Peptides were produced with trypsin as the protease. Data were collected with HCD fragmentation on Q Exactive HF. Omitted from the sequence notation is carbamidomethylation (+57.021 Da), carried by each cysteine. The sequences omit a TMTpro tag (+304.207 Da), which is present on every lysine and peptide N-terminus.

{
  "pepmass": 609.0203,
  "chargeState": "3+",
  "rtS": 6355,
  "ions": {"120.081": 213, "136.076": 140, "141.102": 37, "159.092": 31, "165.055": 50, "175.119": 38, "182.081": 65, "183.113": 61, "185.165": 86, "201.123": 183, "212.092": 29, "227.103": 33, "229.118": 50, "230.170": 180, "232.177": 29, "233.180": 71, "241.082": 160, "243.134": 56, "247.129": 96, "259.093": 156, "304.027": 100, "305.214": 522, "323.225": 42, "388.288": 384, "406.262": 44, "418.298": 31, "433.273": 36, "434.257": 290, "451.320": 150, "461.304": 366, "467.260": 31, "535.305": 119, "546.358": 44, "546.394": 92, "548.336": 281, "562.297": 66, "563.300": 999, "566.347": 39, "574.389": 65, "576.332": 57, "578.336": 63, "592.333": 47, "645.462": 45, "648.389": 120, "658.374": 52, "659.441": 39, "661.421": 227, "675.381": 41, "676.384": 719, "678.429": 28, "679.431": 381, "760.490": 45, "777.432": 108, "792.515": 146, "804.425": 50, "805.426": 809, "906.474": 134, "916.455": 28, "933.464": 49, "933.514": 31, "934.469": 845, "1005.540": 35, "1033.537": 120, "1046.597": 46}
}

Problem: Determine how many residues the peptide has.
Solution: It has 10 residues.

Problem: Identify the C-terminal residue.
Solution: L/I, leucine or isoleucine.

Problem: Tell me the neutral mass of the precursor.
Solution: A neutral mass of 1824.039 Da follows from (m/z − 1.00728) × 3.

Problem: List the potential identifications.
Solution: EELEEVIKDI, 99%

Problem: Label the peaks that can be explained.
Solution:
* 229.118 = y2-H2O
* 241.082 = int EE-H2O
* 243.134 = int EL
* 247.129 = y2
* 259.093 = int EE
* 305.214 = whole tag
* 406.262 = a1
* 434.257 = b1
* 535.305 = a2
* 546.394 = int IK
* 548.336 = int KD
* 563.300 = b2
* 645.462 = int VIK
* 648.389 = a3
* 658.374 = b3-H2O
* 661.421 = y3-H2O
* 676.384 = b3
* 679.431 = y3
* 760.490 = int VIKD
* 777.432 = a4
* 792.515 = y4
* 805.426 = b4
* 906.474 = a5
* 916.455 = b5-H2O
* 934.469 = b5
* 1005.540 = a6
* 1033.537 = b6

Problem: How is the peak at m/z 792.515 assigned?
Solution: The m/z 792.515 peak is y4, meaning the last 4 residues (IKDI), charge 1+.

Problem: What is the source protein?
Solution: Proteasome subunit alpha type-5 (Psma5, P34064), residues 232 to 241.

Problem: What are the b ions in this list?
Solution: b1, b2, b3, b4, b5 and b6.

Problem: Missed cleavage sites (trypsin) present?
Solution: It contains 1, located after K8.